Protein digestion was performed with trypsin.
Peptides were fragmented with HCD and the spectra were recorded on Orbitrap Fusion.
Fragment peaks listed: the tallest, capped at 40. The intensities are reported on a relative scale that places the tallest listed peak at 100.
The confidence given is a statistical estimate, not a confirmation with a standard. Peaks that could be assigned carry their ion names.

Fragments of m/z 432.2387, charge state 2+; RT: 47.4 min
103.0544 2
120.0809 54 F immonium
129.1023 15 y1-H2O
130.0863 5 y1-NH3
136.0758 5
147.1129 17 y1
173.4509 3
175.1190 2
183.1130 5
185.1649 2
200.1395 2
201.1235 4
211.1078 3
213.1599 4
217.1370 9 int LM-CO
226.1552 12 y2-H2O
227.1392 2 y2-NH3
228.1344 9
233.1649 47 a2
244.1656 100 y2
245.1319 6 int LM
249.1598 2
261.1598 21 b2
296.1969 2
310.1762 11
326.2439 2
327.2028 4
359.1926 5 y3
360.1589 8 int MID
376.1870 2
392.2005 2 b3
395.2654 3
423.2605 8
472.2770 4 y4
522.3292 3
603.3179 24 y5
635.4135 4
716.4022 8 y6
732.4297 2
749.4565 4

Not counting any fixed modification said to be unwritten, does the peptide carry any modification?
The answer is no.

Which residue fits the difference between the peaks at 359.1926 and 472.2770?
Spacing 113.0844 -> leucine or isoleucine (L/I), residue mass 113.0841.

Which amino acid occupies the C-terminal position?
K, lysine.

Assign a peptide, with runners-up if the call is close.
FLMIDPK (confidence 99%)

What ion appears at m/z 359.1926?
Ion: y3. m/z: 359.1926. Corresponds to the last 3 residues (DPK), charge 1+.

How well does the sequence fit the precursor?
The theoretical value, m/z 432.2384, yields a relative error of +0.7 ppm.